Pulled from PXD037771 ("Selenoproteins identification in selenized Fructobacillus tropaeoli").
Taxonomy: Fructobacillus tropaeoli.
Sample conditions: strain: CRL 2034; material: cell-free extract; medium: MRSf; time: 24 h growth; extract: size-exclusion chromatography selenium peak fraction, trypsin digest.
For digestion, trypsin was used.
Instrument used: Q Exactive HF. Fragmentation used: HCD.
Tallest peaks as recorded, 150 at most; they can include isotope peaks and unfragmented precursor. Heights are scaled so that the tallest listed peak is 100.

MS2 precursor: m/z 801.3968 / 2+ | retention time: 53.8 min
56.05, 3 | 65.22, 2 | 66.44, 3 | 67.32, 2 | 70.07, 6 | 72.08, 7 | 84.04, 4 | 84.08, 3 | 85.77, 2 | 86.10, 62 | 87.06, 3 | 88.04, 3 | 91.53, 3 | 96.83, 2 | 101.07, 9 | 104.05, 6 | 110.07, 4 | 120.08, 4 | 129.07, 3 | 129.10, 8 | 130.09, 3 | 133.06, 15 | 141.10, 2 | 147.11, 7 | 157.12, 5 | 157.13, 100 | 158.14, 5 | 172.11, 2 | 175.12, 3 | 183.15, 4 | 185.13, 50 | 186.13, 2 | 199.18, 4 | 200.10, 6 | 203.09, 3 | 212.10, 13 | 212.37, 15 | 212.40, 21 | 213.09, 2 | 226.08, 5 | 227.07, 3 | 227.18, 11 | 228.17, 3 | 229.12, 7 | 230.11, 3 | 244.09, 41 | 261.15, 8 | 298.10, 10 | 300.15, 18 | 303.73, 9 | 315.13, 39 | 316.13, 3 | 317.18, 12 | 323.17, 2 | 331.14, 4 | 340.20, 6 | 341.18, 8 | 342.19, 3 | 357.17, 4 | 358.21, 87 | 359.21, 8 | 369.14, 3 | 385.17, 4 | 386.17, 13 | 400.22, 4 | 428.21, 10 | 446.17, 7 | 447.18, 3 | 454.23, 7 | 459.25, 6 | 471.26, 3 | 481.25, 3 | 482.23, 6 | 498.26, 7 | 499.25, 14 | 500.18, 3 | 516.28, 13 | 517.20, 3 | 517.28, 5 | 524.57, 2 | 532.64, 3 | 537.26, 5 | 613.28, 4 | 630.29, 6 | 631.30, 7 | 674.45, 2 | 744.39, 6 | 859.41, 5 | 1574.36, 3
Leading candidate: AIDQAMIDLDGTPNK
Estimated probability: 0.99
Formula: C67H112N18O25S
Calculated monoisotopic mass: 1600.7767 Da
Precursor error: +1.5 ppm
Intensity explained: 75%
Backbone bonds with an ion: 13 of 14
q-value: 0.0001
Source protein: Enolase (eno, A0A3F3HFR4)
Residues: 90-104
Organism: Fructobacillus tropaeoli
Measured neutral mass: 1600.779 Da
Order not fixed by the main ion series: A1-I2
Marked peaks:
70.07	P immonium
84.04	Q-NH3 immonium
84.08	K-NH3 immonium
86.10	L/I immonium
87.06	N immonium
88.04	D immonium
101.07	Q immonium
104.05	M immonium
129.10	y(1)-H2O
130.09	y(1)-NH3
147.11	y(1)
157.13	a(2)
158.14	a(2) 13C
172.11	int QA-CO
185.13	b(2)
186.13	b(2) 13C
200.10	int QA
203.09	int AM
212.10	int PN
229.12	int ID
244.09	int DQ
261.15	y(2)
300.15	b(3)
315.13	int DQA
316.13	int DQA 13C
331.14	int QAM
340.20	y(3)-H2O
341.18	y(3)-NH3
342.19	y(3)-NH3 13C
357.17	int IDQ
358.21	y(3)
359.21	y(3) 13C
400.22	a(4)
428.21	b(4)
446.17	int DQAM
447.18	int DQAM 13C
459.25	y(4)
471.26	a(5)
481.25	b(5)-H2O
482.23	b(5)-NH3
498.26	y(5)-H2O
499.25	b(5)
516.28	y(5)
517.28	y(5) 13C
630.29	b(6)
631.30	y(6)
744.39	y(7)
859.41	y(8)